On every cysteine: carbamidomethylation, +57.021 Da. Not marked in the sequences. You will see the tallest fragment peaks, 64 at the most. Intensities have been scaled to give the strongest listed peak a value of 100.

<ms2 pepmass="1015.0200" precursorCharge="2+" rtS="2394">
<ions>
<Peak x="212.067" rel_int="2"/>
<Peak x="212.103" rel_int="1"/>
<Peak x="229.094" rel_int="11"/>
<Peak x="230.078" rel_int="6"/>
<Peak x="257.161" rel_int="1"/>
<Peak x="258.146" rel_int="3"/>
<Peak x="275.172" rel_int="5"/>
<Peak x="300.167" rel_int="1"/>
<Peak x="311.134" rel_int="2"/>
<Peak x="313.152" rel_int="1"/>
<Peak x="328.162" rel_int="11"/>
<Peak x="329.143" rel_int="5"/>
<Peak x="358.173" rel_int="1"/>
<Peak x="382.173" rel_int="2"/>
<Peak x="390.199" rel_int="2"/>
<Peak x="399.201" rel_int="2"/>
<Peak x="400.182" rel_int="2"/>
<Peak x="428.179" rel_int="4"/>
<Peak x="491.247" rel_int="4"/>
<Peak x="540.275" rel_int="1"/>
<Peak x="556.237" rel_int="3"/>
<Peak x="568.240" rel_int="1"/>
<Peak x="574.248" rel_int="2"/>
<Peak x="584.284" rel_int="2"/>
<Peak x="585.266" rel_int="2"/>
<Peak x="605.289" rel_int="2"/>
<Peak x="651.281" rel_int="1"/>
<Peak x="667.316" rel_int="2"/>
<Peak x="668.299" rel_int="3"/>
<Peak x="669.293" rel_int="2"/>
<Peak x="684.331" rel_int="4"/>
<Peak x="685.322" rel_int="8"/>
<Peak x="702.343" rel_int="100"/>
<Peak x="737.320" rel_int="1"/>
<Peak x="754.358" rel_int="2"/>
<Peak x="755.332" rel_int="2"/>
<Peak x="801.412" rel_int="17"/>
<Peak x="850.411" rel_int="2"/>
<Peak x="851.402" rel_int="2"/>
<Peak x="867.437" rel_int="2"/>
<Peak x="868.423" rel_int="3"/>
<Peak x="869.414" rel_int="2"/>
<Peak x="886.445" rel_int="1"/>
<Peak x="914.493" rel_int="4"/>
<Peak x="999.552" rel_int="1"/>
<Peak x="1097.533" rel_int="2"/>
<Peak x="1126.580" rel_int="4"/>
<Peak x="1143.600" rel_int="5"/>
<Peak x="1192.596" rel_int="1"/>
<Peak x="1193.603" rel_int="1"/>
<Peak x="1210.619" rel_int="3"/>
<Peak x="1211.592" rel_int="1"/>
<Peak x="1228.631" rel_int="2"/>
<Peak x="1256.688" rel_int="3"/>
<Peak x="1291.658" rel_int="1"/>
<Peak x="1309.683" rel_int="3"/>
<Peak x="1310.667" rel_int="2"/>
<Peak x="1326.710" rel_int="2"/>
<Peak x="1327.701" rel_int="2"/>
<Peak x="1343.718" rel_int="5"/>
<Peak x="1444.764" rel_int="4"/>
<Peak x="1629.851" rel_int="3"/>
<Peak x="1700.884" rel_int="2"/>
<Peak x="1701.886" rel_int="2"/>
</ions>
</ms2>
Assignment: NN(+0.98)VAGQTSIQTLVPNTDQK
Probability correct: 0.75
Not ruled out: N(+0.98)NVAGQTSIQTLVPNTDQK, 0.15; NNVAGQ(+0.98)TSIQTLVPNTDQK, 0.05
Positional isomers that this scan does not fully resolve.
Organism: Homo sapiens
Matched peaks for the first candidate:
ion	m/z
b_2-H2O	212.067
int. PN	212.103
b_2	230.078
y_2-H2O	257.161
y_2-NH3	258.146
y_2	275.172
b_3-H2O	311.134
int. PNT	313.152
b_3	329.143
int. AGQT	358.173
b_4-H2O	382.173
y_3	390.199
b_4	400.182
int. PNTD	428.179
y_4	491.247
int. PNTDQ	556.237
b_6-NH3	568.240
b_6	585.266
y_5	605.289
b_7-H2O	668.299
b_7-NH3	669.293
y_6-H2O	684.331
y_6-NH3	685.322
y_6	702.343
b_8-H2O	755.332
y_7	801.412
b_9-H2O	868.423
y_8	914.493
b_11-H2O	1097.533
y_10-NH3	1126.580
y_10	1143.600
b_12-H2O	1210.619
b_12-NH3	1211.592
b_12	1228.631
y_11	1256.688
b_13-H2O	1309.683
b_13-NH3	1310.667
y_12-NH3	1326.710
b_13	1327.701
y_12	1343.718
y_13	1444.764
y_15	1629.851
y_16	1700.884
y_16 M+1	1701.886

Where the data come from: The sample material stems from Homo sapiens. Digested with trypsin. MS/MS fragmentation: HCD.